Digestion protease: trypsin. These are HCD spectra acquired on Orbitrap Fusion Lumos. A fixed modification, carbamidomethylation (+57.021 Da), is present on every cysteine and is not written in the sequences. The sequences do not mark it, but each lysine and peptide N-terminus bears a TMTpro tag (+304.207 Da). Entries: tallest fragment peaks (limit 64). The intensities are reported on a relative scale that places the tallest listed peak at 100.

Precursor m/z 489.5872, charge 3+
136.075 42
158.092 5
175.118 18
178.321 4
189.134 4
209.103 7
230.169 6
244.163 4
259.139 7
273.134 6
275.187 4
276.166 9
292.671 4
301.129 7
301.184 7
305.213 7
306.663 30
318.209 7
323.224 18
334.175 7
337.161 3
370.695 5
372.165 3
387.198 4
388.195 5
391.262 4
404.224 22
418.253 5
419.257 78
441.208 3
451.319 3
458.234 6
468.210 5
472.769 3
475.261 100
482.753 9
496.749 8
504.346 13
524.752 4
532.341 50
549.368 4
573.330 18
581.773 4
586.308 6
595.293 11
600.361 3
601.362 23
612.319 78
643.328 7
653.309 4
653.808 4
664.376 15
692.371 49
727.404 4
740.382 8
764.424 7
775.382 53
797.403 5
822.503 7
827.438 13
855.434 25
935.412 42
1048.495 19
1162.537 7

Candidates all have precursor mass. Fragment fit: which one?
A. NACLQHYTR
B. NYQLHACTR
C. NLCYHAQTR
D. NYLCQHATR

Choose C, NLCYHAQTR. In terms of matched b and y ions, the counts are 5 for A, 5 for B, 17 for C and 8 for D.

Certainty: very high, 99%
What each peak is: 136.075 (imm(Y)); 158.092 (y1-17); 175.118 (y1); 209.103 (HA internal); 259.139 (y2-17); 273.134 (YH-28 internal); 276.166 (y2); 301.129 (YH internal); 305.213 (tag ion); 306.663 (y5^2+); 337.161 (HAQ internal); 372.165 (YHA internal); 387.198 (y3-17); 388.195 (y6^2+); 391.262 (a1); 404.224 (y3); 419.257 (b1); 458.234 (y4-17); 468.210 (y7^2+); 475.261 (y4); 496.749 (b5^2+); 504.346 (a2); 524.752 (y8^2+); 532.341 (b2); 595.293 (y5-17); 612.319 (y5); 664.376 (a3); 692.371 (b3); 775.382 (y6); 827.438 (a4); 855.434 (b4); 935.412 (y7); 1048.495 (y8)